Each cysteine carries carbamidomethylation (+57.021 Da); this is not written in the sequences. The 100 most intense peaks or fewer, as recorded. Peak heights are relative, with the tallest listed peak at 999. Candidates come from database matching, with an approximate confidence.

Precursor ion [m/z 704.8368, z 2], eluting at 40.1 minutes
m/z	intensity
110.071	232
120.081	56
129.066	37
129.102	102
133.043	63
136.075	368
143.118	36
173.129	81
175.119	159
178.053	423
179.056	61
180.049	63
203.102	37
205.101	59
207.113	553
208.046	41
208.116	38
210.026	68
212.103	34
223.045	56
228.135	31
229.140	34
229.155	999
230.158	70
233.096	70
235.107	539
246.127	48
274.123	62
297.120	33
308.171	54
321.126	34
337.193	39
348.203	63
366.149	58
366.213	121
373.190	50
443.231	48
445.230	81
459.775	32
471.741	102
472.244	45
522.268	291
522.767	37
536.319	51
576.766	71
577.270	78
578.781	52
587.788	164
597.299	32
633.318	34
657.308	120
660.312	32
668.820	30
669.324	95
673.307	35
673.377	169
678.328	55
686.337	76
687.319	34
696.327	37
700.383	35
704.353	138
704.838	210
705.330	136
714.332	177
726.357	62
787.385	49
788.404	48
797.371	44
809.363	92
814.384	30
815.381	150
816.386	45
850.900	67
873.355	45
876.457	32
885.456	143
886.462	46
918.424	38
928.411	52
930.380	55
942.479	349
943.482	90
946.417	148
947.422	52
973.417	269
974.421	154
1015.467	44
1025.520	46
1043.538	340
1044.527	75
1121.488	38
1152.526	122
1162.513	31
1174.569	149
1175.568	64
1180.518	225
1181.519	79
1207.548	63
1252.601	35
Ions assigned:
m/z 229.155: y2
m/z 366.213: y3
m/z 536.319: y5
m/z 673.377: y6
m/z 337.193: y6^2
m/z 788.404: y7
m/z 885.456: y8
m/z 443.231: y8^2
m/z 942.479: y9
m/z 471.741: y9^2
m/z 522.268: y10^2
m/z 1174.569: y11
m/z 587.788: y11^2
m/z 669.324: y12^2
m/z 235.107: b2
m/z 366.149: b3
m/z 873.355: b8
m/z 930.380: b9
m/z 1180.518: b11
m/z 348.203: y3-18
m/z 1025.520: y10-18
m/z 578.781: y11-18^2
m/z 660.312: y12-18^2
m/z 1162.513: b11-18
m/z 207.113: a2
m/z 1152.526: a11
m/z 696.327: precursor-17^2
m/z 704.838: precursor^2
m/z 205.101: int MT-28
m/z 233.096: int MT
m/z 308.171: int HGI
m/z 445.230: int HGIH
m/z 657.308: int PDHGIH
m/z 110.071: imm H
m/z 136.075: imm Y
m/z 208.116: a2 iso1
m/z 230.158: y2 iso1
m/z 472.244: y9^2 iso1
m/z 522.767: y10^2 iso1
m/z 886.462: y8 iso1
m/z 943.482: y9 iso1
m/z 1175.568: y11 iso1
m/z 1181.519: b11 iso1
Match: AYMTGPDHGIHPL (0.99)
Mods: none
Elemental formula: C63H93N17O18S
Precursor mass error: -1.0 ppm
Matched intensity: 59%
Backbone bonds with an ion: 11 of 12
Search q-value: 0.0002
Neutral mass: 1407.659 Da

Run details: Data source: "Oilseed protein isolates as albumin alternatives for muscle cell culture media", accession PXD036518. Alkaline extraction (pH 12.5), acid precipitation (pH 4.5), resolubilization at pH 7.2, 3 kDa ultrafiltration; DTT/IAA, S-trap trypsin digestion; nanoLC C18 100-min gradient, Orbitrap Exploris 480 DDA. Protease for the digest: trypsin. Measured on Orbitrap Exploris 480 (HCD).